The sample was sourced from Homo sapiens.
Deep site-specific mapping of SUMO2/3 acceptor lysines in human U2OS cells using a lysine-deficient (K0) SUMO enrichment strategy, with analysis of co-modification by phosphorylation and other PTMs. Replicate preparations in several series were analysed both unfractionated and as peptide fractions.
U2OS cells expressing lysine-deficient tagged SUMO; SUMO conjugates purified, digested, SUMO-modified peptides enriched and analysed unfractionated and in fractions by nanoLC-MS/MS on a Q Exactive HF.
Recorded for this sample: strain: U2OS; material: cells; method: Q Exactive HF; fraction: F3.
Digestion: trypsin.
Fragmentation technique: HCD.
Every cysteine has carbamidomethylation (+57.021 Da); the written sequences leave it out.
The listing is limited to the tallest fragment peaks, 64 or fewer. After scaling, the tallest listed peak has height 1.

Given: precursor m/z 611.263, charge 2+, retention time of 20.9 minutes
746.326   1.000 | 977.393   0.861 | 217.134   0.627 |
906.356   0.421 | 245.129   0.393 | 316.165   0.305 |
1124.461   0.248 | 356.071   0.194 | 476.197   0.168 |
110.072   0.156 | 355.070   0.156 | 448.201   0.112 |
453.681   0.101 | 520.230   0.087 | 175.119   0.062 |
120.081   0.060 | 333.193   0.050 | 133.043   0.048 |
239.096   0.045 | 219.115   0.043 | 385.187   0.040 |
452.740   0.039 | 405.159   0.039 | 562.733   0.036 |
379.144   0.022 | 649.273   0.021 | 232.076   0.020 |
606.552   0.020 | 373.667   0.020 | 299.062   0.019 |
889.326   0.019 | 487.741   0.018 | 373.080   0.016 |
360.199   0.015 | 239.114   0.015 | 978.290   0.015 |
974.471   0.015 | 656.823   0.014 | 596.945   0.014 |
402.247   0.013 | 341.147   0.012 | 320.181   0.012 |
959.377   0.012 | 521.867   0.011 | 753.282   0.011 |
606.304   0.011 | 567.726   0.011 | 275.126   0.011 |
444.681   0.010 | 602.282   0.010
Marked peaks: immonium F = 120.081 | immonium C(cam) = 133.043 | y1 = 175.119 | a2 = 217.134 | int FA = 219.115 | int AC = 232.076 | b2 = 245.129 | b3 = 316.165 | y3 = 360.199 | y6++ = 373.667 | int FAC = 379.144 | y7-H2O++ = 444.681 | a4 = 448.201 | y7++ = 453.681 | b4 = 476.197 | y4 = 520.230 | y9++ = 562.733 | y5 = 649.273 | y6 = 746.326 | y7-NH3 = 889.326 | y7 = 906.356 | y8-H2O = 959.377 | y8 = 977.393 | y9 = 1124.461
Candidate: PFACPECGQR (confidence 99%)
Calculated mass: 1220.5067 Da
Protein's organism: Homo sapiens
Precursor neutral mass: 1220.511 Da
Order not fixed by the main ion series: G8-Q9